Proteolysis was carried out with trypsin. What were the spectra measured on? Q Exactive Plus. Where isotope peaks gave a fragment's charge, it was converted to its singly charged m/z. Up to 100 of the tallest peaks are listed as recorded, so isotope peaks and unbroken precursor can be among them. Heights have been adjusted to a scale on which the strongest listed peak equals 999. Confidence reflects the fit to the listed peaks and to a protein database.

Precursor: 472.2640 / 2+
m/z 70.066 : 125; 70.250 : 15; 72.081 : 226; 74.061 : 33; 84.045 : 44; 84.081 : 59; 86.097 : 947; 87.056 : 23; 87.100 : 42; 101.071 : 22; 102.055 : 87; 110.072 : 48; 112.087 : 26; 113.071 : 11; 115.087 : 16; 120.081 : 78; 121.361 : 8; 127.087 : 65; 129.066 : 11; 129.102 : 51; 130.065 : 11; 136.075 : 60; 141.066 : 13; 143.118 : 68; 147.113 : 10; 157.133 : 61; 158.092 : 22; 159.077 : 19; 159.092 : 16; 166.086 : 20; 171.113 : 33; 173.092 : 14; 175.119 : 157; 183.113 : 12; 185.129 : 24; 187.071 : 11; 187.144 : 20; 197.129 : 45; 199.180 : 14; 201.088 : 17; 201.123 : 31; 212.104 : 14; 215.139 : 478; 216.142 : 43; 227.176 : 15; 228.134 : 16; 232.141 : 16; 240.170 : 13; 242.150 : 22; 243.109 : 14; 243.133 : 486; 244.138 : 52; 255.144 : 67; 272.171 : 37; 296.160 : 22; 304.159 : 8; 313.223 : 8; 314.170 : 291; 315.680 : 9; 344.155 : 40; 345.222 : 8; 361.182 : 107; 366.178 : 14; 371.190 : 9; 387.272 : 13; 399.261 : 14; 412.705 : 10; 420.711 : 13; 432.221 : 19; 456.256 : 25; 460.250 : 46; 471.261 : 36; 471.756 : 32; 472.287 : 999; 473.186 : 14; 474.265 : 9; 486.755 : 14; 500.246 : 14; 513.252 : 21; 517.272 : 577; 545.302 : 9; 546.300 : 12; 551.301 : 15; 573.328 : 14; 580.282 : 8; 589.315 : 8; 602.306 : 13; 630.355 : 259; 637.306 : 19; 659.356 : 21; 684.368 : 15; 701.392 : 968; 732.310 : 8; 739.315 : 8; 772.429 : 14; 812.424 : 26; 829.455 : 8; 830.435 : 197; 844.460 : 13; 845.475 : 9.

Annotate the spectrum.
y1 at 175.119; y2 at 304.159; y3 at 361.182; y4 at 460.250; y5 at 517.272; y6 at 630.355; y6²⁺ at 315.680; y7 at 701.392; y8 at 830.435; b2 at 243.133; b3 at 314.170; y1-NH3 at 158.092; y3-NH3 at 344.155; y5-NH3 at 500.246; y7-NH3 at 684.368; y8-H2O at 812.424; b3-H2O at 296.160; a2 at 215.139; int. LG-CO at 143.118; int. AL-CO at 157.133; int. GE-CO at 159.077; int. LG at 171.113; int. EA-CO at 173.092; int. AL at 185.129; int. GE at 187.071; int. EA at 201.088; int. ALG at 242.150; int. EALG at 371.190; immonium V at 72.081; immonium E-H2O at 84.045; immonium L/I at 86.097; immonium E at 102.055; immonium R-NH3 at 112.087; immonium L/I iso1 at 87.100; a2 iso1 at 216.142; b2 iso1 at 244.138

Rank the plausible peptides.
* LEALGVGER (confidence 0.99)

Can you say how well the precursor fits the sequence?
Calculation gives m/z 472.2640, hence an error of 0.0 ppm.

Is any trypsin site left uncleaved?
No.

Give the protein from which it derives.
Aminopeptidase P family protein (pepQ, A0A072ZEM5), residues 123 to 131 (shared; other genes: 3).

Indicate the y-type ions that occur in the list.
y1, y2, y3, y4, y5, y6, y7 and y8.